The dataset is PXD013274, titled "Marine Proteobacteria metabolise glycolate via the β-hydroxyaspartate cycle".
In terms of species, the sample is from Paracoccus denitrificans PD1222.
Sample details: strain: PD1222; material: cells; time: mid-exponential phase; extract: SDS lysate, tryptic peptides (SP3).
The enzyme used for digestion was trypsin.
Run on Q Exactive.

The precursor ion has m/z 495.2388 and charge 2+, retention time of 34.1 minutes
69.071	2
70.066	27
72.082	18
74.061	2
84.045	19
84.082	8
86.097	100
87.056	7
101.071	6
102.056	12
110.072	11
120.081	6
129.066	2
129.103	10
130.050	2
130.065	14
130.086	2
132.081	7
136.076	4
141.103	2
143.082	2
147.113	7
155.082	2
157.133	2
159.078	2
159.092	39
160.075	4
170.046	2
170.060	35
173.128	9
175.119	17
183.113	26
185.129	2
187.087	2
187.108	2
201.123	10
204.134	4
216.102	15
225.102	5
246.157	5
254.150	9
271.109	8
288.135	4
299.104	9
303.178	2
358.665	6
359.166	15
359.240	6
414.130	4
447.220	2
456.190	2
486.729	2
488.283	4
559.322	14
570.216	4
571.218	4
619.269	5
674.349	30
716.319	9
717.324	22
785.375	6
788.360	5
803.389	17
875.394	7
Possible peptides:
1. WEDAELAR [very high]
Precursor mass error: +1.7 ppm
Share of listed intensity explained: 42%
Cleavages seen: 7 of 7
Protein match: DUF2948 family protein (Pden_1960, A1B3F8)
Protein's organism: Paracoccus denitrificans
Measured neutral mass: 988.463 Da
Order taken from the database: none
Fragment annotation: {"84.045": "Imm-E-H2O", "86.097": "Imm-L/I", "102.056": "Imm-E", "159.092": "Imm-W", "175.119": "y1", "246.157": "y2", "288.135": "a2", "359.240": "y3", "486.729": "precursor-NH3^2", "488.283": "y4", "559.322": "y5", "674.349": "y6", "785.375": "y7-H2O", "803.389": "y7"}